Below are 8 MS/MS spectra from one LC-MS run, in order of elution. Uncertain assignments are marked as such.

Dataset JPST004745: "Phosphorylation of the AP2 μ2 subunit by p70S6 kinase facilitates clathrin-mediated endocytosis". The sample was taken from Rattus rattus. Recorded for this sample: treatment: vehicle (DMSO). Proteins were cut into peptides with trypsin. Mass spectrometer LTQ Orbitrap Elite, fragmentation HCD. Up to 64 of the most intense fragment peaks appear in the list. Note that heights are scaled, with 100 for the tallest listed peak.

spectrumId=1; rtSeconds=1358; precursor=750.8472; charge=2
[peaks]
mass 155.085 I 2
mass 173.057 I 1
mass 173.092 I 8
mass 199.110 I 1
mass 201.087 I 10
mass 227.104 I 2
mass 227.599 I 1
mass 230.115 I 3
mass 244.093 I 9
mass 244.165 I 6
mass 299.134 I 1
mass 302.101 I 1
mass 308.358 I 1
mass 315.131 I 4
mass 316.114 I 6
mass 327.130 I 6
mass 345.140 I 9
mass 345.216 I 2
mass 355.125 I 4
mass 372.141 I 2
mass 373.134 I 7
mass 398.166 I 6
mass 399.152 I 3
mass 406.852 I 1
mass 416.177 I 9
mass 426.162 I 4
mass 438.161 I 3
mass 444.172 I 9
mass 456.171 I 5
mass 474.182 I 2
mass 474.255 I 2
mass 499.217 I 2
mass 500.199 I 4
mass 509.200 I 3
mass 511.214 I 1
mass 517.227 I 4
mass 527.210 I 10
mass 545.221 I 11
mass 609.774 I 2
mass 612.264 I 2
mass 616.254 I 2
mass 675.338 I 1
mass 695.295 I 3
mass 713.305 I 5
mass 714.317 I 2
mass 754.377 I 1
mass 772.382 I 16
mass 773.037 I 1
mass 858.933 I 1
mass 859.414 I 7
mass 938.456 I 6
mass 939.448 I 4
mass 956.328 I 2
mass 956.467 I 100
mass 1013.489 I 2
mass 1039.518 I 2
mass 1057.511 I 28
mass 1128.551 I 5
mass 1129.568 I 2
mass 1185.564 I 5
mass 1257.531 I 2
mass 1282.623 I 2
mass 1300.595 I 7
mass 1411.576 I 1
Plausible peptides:
  AEDGAAPSPSSE(cam)TPK | 30%
Peak identities: 173.092: a2; 201.087: b2; 244.093: int. DGA; 244.165: y2; 315.131: int. DGAA; 316.114: b3; 345.140: a4; 345.216: y3; 355.125: b4-H2O; 373.134: b4; 416.177: a5; 426.162: b5-H2O; 444.172: b5; 612.264: b7; 1039.518: y10-H2O; 1057.511: y10; 1128.551: y11; 1185.564: y12; 1257.531: b13; 1300.595: y13

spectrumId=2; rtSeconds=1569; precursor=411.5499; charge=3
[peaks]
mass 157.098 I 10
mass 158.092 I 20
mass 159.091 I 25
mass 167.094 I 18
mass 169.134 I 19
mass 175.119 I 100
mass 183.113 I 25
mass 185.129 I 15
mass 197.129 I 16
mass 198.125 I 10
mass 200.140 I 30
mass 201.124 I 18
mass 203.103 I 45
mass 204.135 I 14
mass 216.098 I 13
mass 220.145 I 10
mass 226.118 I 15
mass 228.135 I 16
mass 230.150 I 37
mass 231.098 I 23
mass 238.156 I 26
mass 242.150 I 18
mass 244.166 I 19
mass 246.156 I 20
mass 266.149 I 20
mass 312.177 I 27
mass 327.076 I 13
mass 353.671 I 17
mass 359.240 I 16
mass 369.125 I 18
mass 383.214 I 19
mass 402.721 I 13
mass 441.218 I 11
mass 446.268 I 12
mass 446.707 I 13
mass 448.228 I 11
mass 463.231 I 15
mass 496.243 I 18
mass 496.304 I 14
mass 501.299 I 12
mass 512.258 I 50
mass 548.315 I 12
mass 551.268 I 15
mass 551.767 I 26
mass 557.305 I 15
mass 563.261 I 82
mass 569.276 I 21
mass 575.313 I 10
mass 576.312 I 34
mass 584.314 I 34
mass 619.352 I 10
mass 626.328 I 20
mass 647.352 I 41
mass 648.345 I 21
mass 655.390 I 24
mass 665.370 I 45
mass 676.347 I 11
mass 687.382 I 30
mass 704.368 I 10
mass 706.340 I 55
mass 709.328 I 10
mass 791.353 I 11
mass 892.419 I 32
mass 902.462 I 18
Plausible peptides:
  IQVWH(cam)AEHR | 75%
Peak identities: 158.092: y1-NH3; 159.091: W immonium; 175.119: y1; 242.150: b2; 312.177: y2; 353.671: y5 2+; 441.218: y3; 446.707: y6 2+; 496.243: y7 2+; 512.258: y4; 551.268: y8-H2O 2+; 551.767: y8-NH3 2+; 706.340: y5; 892.419: y6

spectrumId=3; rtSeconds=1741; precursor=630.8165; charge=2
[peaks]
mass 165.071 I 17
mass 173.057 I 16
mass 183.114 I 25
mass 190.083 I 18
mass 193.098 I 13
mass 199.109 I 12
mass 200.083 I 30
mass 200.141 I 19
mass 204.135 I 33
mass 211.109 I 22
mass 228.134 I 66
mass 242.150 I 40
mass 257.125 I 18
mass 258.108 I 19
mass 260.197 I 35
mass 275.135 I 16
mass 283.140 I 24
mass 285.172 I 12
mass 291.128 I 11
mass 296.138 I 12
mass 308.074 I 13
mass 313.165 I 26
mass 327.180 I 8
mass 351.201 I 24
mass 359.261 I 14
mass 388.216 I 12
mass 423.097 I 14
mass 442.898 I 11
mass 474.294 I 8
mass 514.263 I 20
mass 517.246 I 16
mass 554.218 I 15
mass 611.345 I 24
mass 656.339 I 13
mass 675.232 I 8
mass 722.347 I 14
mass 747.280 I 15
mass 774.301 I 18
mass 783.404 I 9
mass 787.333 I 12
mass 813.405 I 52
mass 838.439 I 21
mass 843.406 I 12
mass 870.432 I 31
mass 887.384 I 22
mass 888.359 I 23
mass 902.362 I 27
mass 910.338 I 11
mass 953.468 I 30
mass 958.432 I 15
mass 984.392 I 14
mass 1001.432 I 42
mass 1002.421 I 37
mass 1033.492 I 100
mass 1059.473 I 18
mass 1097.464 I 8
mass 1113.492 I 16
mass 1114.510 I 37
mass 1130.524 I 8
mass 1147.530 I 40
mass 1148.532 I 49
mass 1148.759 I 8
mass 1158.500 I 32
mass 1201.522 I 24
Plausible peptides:
  LNYSD(cam)HDVIK | 65%
  LNYSDH(cam)DVIK | 10%
Peak identities (best match): 200.141: a2; 211.109: b2-NH3; 228.134: b2; 260.197: y2; 359.261: y3; 474.294: y4; 517.246: y8 2+; 611.345: y5; 783.404: y6; 787.333: b6; 870.432: y7; 902.362: b7; 984.392: b8-NH3; 1001.432: b8; 1033.492: y8; 1114.510: b9; 1130.524: y9-NH3; 1147.530: y9; 1148.532: y9 M+1

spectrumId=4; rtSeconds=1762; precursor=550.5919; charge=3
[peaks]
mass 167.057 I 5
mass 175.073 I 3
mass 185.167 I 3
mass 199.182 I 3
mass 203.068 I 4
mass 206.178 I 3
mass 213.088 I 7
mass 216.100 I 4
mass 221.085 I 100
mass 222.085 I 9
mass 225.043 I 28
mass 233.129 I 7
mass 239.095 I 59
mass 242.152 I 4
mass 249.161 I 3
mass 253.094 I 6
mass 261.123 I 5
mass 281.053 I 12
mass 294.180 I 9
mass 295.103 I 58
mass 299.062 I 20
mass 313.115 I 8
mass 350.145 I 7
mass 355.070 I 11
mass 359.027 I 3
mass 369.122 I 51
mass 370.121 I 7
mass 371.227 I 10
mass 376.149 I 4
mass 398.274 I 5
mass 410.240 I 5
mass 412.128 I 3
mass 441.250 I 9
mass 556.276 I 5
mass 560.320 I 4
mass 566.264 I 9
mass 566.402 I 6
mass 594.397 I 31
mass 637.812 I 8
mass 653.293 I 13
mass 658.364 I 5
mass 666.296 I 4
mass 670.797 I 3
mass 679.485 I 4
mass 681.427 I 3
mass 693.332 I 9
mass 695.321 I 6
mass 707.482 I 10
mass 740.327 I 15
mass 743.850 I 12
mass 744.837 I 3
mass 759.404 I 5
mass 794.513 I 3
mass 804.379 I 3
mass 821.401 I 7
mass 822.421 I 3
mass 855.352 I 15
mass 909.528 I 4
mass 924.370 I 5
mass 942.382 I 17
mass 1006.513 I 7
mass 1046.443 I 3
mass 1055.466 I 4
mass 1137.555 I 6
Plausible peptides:
  YPDHMK(cam)QHDFFK | 40%
Peak identities: 233.129: a2; 261.123: b2; 294.180: y2; 376.149: b3; 441.250: y3; 556.276: y4; 637.812: y9 2+; 693.332: y5; 695.321: y10 2+; 743.850: y11 2+; 804.379: y6-NH3; 821.401: y6; 1006.513: y7; 1137.555: y8

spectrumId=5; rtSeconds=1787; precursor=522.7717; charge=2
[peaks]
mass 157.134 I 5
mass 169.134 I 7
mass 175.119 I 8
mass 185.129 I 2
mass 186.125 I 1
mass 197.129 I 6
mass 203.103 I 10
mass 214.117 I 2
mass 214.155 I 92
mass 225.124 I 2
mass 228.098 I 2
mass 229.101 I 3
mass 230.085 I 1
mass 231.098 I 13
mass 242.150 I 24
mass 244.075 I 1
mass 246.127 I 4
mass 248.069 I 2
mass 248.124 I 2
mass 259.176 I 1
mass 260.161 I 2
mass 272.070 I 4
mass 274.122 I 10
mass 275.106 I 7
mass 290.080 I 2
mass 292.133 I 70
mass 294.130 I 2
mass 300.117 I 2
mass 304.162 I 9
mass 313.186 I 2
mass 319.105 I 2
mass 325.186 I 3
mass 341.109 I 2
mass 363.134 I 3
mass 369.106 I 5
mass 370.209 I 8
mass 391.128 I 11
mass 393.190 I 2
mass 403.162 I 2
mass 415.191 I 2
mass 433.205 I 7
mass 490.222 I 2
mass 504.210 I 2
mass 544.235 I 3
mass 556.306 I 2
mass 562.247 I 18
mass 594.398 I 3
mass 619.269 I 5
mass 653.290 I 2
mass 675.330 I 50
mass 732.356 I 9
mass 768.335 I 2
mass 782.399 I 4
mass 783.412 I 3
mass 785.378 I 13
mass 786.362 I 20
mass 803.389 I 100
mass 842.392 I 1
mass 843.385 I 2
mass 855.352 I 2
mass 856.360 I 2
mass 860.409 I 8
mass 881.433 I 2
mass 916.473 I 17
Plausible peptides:
  (cam)-ALQLEEER | 85%
Peak identities: 175.119: y1; 214.155: a2; 242.150: b2; 304.162: y2; 370.209: b3; 393.190: y6-H2O 2+; 415.191: y3-H2O; 433.205: y3; 544.235: y4-H2O; 562.247: y4; 675.330: y5; 785.378: y6-H2O; 786.362: y6-NH3; 803.389: y6; 916.473: y7

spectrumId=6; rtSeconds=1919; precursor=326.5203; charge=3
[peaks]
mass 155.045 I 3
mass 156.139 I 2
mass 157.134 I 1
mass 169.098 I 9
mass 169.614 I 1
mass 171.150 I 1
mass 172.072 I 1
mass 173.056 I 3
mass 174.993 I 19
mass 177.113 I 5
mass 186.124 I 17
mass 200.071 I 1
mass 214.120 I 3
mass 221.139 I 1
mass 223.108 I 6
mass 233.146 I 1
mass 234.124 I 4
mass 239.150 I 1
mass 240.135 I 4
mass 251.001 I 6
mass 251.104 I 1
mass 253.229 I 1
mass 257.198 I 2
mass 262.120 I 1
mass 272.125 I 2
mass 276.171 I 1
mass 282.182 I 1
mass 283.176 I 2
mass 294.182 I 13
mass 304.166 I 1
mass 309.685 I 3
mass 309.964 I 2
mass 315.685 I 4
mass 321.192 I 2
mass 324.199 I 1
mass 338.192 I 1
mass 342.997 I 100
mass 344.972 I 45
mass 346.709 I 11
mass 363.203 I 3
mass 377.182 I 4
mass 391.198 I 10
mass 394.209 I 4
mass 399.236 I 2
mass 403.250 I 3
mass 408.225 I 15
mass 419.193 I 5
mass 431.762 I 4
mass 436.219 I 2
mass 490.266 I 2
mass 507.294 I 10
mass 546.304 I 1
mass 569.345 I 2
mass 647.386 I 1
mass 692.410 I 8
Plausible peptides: unknown

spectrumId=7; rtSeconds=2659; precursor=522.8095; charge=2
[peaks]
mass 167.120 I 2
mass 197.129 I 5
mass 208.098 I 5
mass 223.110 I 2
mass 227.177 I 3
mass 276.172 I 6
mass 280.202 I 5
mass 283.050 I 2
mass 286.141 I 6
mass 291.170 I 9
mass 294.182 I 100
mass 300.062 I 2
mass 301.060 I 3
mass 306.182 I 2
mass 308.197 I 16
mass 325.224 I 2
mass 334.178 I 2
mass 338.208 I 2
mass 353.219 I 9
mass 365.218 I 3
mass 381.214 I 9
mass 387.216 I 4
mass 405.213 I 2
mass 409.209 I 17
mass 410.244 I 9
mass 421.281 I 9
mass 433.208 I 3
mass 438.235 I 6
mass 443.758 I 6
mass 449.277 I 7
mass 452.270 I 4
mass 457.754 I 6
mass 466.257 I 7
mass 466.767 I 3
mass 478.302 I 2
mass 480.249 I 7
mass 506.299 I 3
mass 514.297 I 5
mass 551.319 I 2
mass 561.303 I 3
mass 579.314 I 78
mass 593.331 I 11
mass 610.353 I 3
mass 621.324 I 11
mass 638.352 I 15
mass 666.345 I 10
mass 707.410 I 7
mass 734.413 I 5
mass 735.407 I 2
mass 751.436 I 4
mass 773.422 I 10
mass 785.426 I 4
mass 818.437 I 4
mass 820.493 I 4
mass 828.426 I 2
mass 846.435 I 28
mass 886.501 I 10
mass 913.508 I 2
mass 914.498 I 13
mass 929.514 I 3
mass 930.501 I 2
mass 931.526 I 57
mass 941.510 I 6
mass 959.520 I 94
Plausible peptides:
  IE(-h2o)LKGIDFK | 90%
Peak identities: 197.129: a2; 276.172: y2-H2O; 286.141: int. GID; 294.182: y2; 338.208: b3; 353.219: int. E(-h2o)LK; 409.209: y3; 433.208: int. GIDF; 449.277: b4-NH3; 457.754: y8-NH3 2+; 506.299: b5-NH3; 514.297: prec-NH3 2+; 561.303: y5-H2O; 579.314: y5; 707.410: y6; 734.413: b7-NH3; 751.436: b7; 820.493: y7; 913.508: y8-H2O; 914.498: y8-NH3; 931.526: y8

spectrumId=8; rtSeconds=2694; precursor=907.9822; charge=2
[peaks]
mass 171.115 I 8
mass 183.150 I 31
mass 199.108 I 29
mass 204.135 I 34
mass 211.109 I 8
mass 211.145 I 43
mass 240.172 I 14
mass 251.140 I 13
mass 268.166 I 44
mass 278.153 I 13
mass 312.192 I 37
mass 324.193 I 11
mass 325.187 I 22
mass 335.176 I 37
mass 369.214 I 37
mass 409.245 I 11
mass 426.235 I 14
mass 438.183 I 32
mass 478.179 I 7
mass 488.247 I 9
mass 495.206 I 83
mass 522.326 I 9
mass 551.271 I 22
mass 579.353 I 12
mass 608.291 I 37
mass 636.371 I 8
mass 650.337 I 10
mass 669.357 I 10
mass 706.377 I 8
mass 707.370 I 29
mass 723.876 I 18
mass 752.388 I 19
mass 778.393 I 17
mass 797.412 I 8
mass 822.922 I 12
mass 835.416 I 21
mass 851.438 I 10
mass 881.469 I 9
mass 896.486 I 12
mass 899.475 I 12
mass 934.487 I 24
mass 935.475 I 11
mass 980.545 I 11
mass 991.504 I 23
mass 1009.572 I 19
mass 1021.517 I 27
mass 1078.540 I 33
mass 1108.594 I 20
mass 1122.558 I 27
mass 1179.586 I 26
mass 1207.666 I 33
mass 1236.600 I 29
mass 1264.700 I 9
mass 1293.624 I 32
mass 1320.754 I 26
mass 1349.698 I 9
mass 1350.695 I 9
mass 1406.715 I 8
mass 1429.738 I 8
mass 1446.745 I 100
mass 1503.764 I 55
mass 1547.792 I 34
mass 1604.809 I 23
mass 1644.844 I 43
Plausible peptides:
  IPTPLNTSGVQVIC(cam)MK(cam) | 70%
Peak identities: 171.115: int. PT-CO; 183.150: a2; 199.108: int. PT; 204.135: y1; 211.145: b2; 312.192: b3; 325.187: int. PLN; 335.176: y2; 409.245: b4; 426.235: int. TPLN; 478.179: y3-NH3; 495.206: y3; 522.326: b5; 608.291: y4; 636.371: b6; 752.388: y13 2+; 835.416: y6; 851.438: y15 2+; 881.469: b9; 899.475: prec-NH3 2+; 934.487: y7; 980.545: b10; 991.504: y8; 1078.540: y9; 1108.594: b11; 1179.586: y10; 1207.666: b12; 1293.624: y11; 1320.754: b13; 1406.715: y12; 1503.764: y13; 1604.809: y14